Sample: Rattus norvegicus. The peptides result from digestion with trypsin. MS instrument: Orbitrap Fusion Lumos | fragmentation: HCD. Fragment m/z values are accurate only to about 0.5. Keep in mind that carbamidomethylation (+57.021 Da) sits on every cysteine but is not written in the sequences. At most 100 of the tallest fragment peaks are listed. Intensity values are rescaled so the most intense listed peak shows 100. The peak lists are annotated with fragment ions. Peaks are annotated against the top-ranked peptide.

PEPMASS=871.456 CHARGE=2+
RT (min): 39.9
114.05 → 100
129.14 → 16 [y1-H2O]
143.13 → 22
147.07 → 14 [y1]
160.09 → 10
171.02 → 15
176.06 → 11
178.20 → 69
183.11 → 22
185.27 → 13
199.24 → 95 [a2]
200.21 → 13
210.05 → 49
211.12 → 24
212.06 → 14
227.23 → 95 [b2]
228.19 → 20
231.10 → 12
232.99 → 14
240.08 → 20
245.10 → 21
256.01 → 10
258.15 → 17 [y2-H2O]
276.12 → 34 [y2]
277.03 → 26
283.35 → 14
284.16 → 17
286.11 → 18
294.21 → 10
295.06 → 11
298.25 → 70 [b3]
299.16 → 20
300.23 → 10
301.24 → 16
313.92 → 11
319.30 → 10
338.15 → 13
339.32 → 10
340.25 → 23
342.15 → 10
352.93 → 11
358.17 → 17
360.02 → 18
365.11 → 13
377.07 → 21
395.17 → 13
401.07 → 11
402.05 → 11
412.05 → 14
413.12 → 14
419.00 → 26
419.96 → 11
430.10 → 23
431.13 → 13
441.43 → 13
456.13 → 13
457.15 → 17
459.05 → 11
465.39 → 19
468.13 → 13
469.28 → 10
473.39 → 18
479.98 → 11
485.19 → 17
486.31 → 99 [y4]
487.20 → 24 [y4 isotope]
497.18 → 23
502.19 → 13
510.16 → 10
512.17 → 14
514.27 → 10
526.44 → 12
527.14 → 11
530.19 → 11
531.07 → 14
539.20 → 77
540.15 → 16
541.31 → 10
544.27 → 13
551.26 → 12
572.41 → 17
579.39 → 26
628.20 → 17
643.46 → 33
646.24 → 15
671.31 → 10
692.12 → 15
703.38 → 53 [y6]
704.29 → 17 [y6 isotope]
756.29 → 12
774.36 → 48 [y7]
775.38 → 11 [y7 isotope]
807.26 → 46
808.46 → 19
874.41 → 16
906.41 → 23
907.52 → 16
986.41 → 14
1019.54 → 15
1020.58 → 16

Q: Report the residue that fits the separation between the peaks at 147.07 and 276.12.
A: The observed gap, 129.05, agrees with the residue mass of glutamate (E), 129.04.

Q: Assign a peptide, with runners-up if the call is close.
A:
1) ILAVDDELVAGCPIEK - confident, 99%

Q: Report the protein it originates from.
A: Multiple PDZ domain protein (Mpdz, O55164), residues 1516 to 1531.

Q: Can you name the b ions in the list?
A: b2 and b3.